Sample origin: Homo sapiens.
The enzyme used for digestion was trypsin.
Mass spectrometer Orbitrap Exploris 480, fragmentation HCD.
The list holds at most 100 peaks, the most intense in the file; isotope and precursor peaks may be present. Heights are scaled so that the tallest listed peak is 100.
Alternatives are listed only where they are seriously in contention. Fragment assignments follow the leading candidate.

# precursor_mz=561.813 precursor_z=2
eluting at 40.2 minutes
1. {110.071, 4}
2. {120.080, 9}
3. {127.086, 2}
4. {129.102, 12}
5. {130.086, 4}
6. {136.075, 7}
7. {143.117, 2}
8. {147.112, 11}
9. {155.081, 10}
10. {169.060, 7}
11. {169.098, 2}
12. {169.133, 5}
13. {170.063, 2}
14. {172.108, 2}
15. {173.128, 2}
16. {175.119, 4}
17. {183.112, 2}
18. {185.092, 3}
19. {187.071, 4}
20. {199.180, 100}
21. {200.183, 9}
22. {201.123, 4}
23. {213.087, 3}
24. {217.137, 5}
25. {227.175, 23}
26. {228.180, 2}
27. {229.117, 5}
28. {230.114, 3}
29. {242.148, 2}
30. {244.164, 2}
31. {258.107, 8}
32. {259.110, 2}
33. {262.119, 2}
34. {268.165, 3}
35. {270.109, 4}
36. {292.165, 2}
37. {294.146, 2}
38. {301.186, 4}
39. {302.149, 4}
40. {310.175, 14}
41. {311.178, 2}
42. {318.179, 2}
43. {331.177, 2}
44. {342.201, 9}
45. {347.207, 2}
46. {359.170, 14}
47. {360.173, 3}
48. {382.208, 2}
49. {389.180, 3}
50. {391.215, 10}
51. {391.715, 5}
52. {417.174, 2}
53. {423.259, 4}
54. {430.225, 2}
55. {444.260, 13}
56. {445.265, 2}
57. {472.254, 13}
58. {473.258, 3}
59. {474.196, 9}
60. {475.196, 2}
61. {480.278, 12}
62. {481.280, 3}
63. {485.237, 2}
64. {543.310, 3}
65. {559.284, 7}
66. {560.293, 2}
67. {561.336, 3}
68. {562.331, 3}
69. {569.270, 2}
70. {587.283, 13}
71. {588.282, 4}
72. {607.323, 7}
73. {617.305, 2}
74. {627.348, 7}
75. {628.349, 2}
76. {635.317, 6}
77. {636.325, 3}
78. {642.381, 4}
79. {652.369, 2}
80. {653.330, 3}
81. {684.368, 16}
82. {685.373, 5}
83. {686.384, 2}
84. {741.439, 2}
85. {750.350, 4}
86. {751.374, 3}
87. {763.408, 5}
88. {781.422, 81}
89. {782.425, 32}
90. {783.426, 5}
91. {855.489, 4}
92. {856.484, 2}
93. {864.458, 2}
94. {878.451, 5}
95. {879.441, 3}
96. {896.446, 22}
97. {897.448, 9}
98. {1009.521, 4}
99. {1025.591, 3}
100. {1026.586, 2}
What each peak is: immonium F (120.080), int(PG-CO) (127.086), y1-H2O (129.102), y1-NH3 (130.086), immonium Y (136.075), y1 (147.112), int(PG) (155.081), int(DP-CO) (185.092), a2 (199.180), a2 isotope (200.183), int(ID-CO) (201.123), int(DP) (213.087), b2 (227.175), b2 isotope (228.180), int(ID) (229.117), int(GFG) (262.119), int(DPG) (270.109), y2-H2O (292.165), int(PGF) (302.149), y2 (310.175), y2 isotope (311.178), int(FGI) (318.179), b3 (342.201), int(PGFG) (359.170), int(PGFG) isotope (360.173), y7++ (391.215), y7++ isotope (391.715), int(DPGF) (417.174), y3 (423.259), int(PGFGI) (472.254), int(PGFGI) isotope (473.258), y4 (480.278), y4 isotope (481.280), y5 (627.348), y5 isotope (628.349), int(PGFGIY) (635.317), int(PGFGIY) isotope (636.325), y6 (684.368), y6 isotope (685.373), y7 (781.422), y7 isotope (782.425), y7 2nd isotope (783.426), y8 (896.446), y8 isotope (897.448)
Potential peptides:
* LIDPGFGIYK (99%)
Modifications: none
Chemical formula: C55H83N11O14
Theoretical neutral mass: 1121.6121 Da
Intensity explained: 71%
Protein match: E3 ubiquitin-protein ligase UHRF2 (UHRF2, Q96PU4)
Protein's organism: Homo sapiens
Neutral mass: 1121.611 Da
Order not shown by the fragments: none